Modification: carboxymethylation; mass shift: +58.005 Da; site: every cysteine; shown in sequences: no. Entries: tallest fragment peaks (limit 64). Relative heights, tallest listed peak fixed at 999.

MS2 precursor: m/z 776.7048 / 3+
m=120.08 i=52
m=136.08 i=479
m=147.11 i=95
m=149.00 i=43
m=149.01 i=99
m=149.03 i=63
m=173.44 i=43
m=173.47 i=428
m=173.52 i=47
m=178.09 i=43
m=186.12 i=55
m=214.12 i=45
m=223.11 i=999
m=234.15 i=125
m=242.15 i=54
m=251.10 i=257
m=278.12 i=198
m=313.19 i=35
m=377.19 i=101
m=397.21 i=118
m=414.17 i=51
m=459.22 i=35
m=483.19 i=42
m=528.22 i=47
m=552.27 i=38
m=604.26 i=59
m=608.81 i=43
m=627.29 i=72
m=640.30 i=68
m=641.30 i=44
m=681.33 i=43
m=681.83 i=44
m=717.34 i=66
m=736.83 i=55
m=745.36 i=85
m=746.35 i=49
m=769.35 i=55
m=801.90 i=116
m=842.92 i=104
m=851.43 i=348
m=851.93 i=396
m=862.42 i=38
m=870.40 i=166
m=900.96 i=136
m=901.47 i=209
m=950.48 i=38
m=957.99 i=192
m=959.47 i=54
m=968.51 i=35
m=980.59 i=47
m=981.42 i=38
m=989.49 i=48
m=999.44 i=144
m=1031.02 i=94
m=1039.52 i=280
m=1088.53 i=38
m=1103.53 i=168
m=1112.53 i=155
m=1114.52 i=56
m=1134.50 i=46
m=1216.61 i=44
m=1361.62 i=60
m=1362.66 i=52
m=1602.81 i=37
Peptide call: none found

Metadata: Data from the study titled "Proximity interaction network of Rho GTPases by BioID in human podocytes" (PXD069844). Sample: Homo sapiens. Doxycycline-induced BirA-Rho GTPase, 50 uM biotin 16 h, RIPA lysis, streptavidin pulldown, gel stacking band, trypsin digestion, nanoLC 3 h gradient, Orbitrap Fusion HCD, Mascot search. Recorded for this sample: material: immortalized podocytes, streptavidin pulldown; treatment: BioID bait Rac1; genotype: nucleotide-free mutant. Digestion protease: trypsin. Instrument | Orbitrap Fusion.